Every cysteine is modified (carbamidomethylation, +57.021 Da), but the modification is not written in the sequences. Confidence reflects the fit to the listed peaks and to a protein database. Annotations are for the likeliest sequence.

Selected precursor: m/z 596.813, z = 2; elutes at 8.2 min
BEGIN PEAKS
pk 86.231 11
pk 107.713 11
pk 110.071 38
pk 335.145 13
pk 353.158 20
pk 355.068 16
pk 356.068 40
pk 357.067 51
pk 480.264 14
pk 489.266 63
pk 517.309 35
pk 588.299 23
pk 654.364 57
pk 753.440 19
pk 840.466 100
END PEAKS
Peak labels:
110.071: imm(H)
335.145: b3-H2O
353.158: b3
480.264: y9-H2O^2
489.266: y9^2
517.309: y5
588.299: prec-NH3^2
654.364: y6
753.440: y7
840.466: y8
Assignment: NTHSVHAASLR
Match probability: 99%
Modifications: none; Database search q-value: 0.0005; Protein: Dihydroxy-acid dehydratase (ilvD, Q0RAS3); Taxon: Frankia alni; Precursor neutral mass: 1191.611 Da; Order taken from the database: N1-T2, A7-R11

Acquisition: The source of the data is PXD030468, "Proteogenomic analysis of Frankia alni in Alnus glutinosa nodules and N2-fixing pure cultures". The sample was prepared from Frankia alni. Sample conditions: strain: ACN14a. The proteins were cleaved with trypsin. Data were collected on Q Exactive HF.